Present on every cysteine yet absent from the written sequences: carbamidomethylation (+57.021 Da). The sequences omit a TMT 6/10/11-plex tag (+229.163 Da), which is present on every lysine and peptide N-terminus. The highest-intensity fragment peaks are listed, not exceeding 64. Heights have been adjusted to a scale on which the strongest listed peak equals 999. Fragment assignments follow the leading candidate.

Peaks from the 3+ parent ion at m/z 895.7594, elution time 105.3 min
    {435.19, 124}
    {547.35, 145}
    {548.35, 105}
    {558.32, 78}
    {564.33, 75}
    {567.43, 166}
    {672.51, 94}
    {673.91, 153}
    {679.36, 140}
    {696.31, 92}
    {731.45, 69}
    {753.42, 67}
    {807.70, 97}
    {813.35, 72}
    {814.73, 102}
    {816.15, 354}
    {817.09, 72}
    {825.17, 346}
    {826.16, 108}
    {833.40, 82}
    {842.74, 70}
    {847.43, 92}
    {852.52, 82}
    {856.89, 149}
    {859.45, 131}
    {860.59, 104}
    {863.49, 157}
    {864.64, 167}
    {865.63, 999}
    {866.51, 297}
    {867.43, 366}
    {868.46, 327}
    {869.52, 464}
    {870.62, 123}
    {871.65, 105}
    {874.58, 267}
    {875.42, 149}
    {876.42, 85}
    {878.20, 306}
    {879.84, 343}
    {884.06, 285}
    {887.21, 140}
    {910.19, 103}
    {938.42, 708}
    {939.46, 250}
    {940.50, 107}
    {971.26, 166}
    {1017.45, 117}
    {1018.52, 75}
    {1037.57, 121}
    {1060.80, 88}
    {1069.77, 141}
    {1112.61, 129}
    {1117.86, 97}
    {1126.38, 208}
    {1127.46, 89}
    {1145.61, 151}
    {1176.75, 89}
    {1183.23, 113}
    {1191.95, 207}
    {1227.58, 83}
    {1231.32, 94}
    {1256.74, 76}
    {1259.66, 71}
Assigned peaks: 435.19 = y3, 867.43 = y7, 938.42 = y8, 1037.57 = y9, 547.35 = b3, 731.45 = b5, 859.45 = b6, 1017.45 = b8, 1145.61 = b9, 1259.66 = b10, 673.91 = b11^2, 825.17 = b14^2, 874.58 = b15^2, 910.19 = b16^2, 1069.77 = b19^2, 1126.38 = b20^2, 1191.95 = b21^2, 816.15 = b14-H2O^2, 865.63 = b15-H2O^2, 939.46 = y8 M+1, 1018.52 = b8 M+1
Possible peptides:
  TTDPSQSAQNSSNTVAN(deam)GFLMER (less likely)

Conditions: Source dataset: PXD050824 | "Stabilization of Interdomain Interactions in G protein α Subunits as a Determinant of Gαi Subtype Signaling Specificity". Sample species: Homo sapiens. On-bead tryptic digestion of proximity-labeled proteins, TMT 11-plex labeling, high-pH reversed-phase fractionation into eight fractions; nanoLC C18 50 cm, Orbitrap Fusion with multinotch SPS-MS3 quantitation. For digestion, trypsin was used. Mass spectrometer: Orbitrap Fusion. Fragmentation method: CID. The fragment scans are low resolution (about ±0.5 m/z).